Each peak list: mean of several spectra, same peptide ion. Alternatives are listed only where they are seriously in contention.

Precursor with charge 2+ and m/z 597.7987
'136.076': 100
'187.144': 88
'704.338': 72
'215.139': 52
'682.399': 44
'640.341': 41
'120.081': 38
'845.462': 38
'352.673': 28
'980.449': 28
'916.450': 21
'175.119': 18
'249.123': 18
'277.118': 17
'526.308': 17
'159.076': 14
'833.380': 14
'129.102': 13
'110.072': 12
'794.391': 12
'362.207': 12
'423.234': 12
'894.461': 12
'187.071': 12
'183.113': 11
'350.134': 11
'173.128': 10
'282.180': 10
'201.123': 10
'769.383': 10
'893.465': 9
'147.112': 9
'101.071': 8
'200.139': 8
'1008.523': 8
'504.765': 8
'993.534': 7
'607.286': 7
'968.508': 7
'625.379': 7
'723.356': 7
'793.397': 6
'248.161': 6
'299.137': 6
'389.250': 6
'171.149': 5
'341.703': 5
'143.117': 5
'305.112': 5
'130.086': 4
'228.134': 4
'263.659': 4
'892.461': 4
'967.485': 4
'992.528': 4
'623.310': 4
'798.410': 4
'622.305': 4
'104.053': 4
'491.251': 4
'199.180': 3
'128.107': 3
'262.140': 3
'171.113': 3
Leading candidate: DAYYGVHTLR, probability 99%
Molecular formula: C54H79N15O16
Monoisotopic mass: 1193.5829 Da
Explained intensity: 32%
Backbone bonds with an ion: 7 of 9
Organism: Escherichia coli
Labelled peaks: imm. Y at 136.076 | y6 at 682.399 | y7 at 845.462 | y1 at 175.119 | y4 at 526.308 | a2 at 159.076 | imm. H at 110.072 | y7^2 at 423.234 | b2 at 187.071 | b3 at 350.134 | y8 at 1008.523 | y8^2 at 504.765 | y5 at 625.379 | y3 at 389.250 | y6^2 at 341.703

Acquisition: The sample analysed here came from Escherichia coli. The technique used to fragment the peptides was HCD.